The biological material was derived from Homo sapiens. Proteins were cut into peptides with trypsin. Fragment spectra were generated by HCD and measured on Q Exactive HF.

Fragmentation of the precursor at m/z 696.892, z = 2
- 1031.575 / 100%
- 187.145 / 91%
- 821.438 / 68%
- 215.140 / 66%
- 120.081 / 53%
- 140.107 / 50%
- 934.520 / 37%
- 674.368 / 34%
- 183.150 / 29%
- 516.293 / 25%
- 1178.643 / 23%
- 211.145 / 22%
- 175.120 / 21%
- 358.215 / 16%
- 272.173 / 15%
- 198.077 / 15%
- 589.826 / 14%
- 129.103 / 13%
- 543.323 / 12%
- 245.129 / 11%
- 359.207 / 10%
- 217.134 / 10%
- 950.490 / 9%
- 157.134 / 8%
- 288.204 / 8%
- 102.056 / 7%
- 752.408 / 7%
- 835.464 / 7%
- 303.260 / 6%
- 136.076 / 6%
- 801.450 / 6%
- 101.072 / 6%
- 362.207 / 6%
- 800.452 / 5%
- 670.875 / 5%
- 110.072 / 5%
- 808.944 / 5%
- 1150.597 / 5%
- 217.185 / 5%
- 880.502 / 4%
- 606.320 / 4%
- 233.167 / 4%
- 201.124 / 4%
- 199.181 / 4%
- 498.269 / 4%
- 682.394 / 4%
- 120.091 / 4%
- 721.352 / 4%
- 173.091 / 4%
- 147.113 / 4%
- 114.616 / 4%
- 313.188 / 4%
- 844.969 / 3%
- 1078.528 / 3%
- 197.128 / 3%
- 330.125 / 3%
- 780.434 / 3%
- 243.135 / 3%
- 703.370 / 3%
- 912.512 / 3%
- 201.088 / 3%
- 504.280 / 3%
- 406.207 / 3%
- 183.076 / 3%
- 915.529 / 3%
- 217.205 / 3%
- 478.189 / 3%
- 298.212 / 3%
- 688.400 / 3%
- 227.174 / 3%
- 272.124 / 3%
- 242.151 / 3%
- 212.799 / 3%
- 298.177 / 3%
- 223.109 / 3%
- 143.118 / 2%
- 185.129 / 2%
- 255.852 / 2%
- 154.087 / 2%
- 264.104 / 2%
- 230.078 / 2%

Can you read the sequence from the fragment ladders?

The precursor sits at m/z 696.892 with charge 2+, so the neutral mass is 1391.769 Da.

y ions: C-terminus first, starting mass water plus a proton (19.018):
y1 175.120: +156.102 = R
y2 272.173: +97.053 = P
y3 359.207: +87.034 = S
y(n) 543.323: +184.116 = a gap (could be A + L/I, in either order)
y(n) 674.368: +131.045 = M
y(n) 821.438: +147.070 = F
y(n) 934.520: +113.082 = L/I
y(n) 1031.575: +97.055 = P
y(n) 1178.643: +147.068 = F
Step from the last y ion to MH+: 214.13 = a gap (could be L/I + T, in either order)

b ions, from the N-terminus, starting at a proton (1.007):
b2 215.140: +214.133 = a gap (could be L/I + T, in either order)
b3 362.207: +147.067 = F

These steps get as far as {214.133}FPLFM{184.116}SPR, leaving the gaps open. L stands for leucine or isoleucine, which have the same mass.

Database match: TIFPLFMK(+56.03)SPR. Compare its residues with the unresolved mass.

The gap of 214.133 is TI, calculated 214.132.
The gap of 184.116 is K(+56.03), calculated 184.121.
Its calculated mass is 1391.764 Da, and the precursor gives 1391.769.

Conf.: fairly confident, 90%
What each peak is: y1 = 175.120 | y2 = 272.173 | y3 = 359.207 | y4 = 543.323 | y5 = 674.368 | y6 = 821.438 | y7 = 934.520 | y8 = 1031.575 | y8^2 = 516.293 | y9 = 1178.643 | y9^2 = 589.826 | b2 = 215.140 | b3 = 362.207 | b2-H2O = 197.128 | a2 = 187.145 | int PL-CO = 183.150 | int PL = 211.145 | int FP-CO = 217.134 | int FP = 245.129 | int IFP = 358.215 | imm F = 120.081